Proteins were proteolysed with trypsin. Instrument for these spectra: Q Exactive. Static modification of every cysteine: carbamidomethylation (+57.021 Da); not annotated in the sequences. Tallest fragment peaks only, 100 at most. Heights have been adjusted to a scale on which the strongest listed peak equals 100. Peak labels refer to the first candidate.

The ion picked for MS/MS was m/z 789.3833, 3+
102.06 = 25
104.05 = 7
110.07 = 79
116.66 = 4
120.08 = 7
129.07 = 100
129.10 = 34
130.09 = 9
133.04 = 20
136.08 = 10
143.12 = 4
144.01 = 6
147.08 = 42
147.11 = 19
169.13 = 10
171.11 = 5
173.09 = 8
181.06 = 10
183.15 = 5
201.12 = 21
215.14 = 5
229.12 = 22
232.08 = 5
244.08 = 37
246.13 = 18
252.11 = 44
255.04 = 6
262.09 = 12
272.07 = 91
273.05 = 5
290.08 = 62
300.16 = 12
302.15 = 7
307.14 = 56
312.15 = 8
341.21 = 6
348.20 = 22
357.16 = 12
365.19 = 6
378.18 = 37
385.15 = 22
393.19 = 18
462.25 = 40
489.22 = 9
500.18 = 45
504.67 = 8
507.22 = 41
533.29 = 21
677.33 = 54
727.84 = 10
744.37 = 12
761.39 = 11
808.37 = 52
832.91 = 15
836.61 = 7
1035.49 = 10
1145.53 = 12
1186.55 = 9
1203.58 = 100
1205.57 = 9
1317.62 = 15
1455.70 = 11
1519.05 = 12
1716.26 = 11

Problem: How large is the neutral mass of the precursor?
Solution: By the relation M = (m/z − 1.00728) × 3, M is 2365.128 Da.

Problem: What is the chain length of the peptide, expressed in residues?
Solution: Its length is 21 residues.

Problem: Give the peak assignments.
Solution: a1 (102.06) | imm. M (104.05) | imm. H (110.07) | y1-H2O (129.10) | y1-NH3 (130.09) | imm. C(cam) (133.04) | int(GI-CO) (143.12) | y1 (147.11) | int(GI) (171.11) | int(ID-CO) (201.12) | int(ID) (229.12) | int(HN) (252.11) | a2 (262.09) | b2-H2O (272.07) | b2 (290.08) | int(DLA) (300.16) | int(IMG) (302.15) | y2 (307.14) | int(PLH) (348.20) | int(LHN) (365.19) | y3 (378.18) | b3-H2O (385.15) | int(PLHN) (462.25) | y4-H2O (489.22) | b4-H2O (500.18) | y4 (507.22) | y6 (677.33) | y13(2+) (727.84) | y7 (808.37) | y15(2+) (832.91) | y9 (1035.49) | b10-H2O (1145.53) | y11-NH3 (1186.55) | y11 (1203.58) | y12 (1317.62)

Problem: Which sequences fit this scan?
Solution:
1. ECIDLAPLHNPANIMGIEACK, almost certain, 99%

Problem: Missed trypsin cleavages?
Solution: No missed cleavages.

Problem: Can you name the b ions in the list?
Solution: b2.